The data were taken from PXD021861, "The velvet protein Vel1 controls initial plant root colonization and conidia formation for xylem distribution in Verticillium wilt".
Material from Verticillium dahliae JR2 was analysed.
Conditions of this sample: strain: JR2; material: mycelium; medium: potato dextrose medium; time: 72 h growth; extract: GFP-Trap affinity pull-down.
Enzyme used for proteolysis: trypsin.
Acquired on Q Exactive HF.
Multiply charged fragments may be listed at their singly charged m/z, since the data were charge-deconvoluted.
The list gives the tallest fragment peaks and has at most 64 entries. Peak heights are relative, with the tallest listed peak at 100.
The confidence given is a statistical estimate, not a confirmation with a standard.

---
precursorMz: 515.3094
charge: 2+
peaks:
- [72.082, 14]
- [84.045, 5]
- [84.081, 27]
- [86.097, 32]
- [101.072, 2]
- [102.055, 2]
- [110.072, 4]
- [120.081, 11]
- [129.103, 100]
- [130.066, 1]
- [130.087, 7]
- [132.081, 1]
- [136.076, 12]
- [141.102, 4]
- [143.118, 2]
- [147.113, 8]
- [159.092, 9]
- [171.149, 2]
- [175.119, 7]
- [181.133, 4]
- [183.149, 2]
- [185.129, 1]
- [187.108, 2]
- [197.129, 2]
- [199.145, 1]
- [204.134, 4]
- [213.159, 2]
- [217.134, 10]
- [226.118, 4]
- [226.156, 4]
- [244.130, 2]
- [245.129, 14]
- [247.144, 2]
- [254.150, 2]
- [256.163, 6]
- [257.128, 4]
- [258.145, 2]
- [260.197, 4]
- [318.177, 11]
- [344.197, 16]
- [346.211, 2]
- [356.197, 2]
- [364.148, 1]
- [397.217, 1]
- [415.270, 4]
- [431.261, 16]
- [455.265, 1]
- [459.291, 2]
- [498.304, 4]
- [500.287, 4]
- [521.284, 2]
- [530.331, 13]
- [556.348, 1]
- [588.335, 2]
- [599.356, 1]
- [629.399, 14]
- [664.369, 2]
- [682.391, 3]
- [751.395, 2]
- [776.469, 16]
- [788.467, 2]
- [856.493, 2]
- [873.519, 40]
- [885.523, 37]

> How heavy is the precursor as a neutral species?
By the relation M = (m/z − 1.00728) × 2, M is 1028.604 Da.

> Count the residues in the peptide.
9 amino acid residues.

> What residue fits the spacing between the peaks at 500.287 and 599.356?
A residue mass of 99.068, that of valine (V), matches the observed gap of 99.069.

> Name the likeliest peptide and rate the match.
(cam)-VPFVVLGNK
ID confidence: 0.90

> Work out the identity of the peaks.
72.082 immonium V, 84.081 immonium K-NH3, 86.097 immonium L/I, 120.081 immonium F, 129.103 a1+, 130.087 y1-NH3+, 147.113 y1+, 171.149 int(VV-CO), 199.145 int(VV), 213.159 int(VL), 217.134 int(PF-CO), 226.156 a2+, 244.130 y2-NH3+, 245.129 int(PF), 247.144 int(FV), 254.150 b2+, 318.177 y3+, 344.197 int(PFV), 346.211 int(FVV), 431.261 y4+, 500.287 b4+, 530.331 y5+, 556.348 int(PFVVL), 599.356 b5+, 629.399 y6+, 776.469 y7+, 856.493 y8-NH3+, 873.519 y8+